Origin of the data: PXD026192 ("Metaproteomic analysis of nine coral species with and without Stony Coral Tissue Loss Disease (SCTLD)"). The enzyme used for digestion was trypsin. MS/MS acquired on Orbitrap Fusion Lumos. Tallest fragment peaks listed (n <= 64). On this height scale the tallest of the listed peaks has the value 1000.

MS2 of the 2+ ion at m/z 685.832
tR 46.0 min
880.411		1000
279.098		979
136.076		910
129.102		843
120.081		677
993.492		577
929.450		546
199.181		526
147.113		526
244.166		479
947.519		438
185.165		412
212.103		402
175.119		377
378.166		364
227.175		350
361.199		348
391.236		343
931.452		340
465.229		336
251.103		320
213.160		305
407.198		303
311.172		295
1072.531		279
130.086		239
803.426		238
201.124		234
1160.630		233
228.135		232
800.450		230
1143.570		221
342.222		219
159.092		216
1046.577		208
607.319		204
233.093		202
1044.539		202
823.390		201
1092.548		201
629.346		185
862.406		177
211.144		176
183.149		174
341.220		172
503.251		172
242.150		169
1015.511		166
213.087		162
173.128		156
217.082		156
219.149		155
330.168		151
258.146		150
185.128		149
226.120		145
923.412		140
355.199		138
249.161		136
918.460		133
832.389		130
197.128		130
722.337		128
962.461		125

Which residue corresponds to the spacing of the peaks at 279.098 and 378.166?
Observed difference: 99.068. Matching residue: valine (V). Residue mass: 99.068.

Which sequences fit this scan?
YN[Deamidated]VLGTN[Deamidated]SIMEK - 98%

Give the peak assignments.
  129.102 y1-H2O
  130.086 y1-NH3
  136.076 immonium Y
  147.113 y1
  251.103 a2
  258.146 y2-H2O
  279.098 b2
  378.166 b3
  407.198 y3
  503.251 y4-NH3
  607.319 y5
  722.337 y6
  823.390 y7
  862.406 y8-H2O
  880.411 y8
  993.492 y9
  1092.548 y10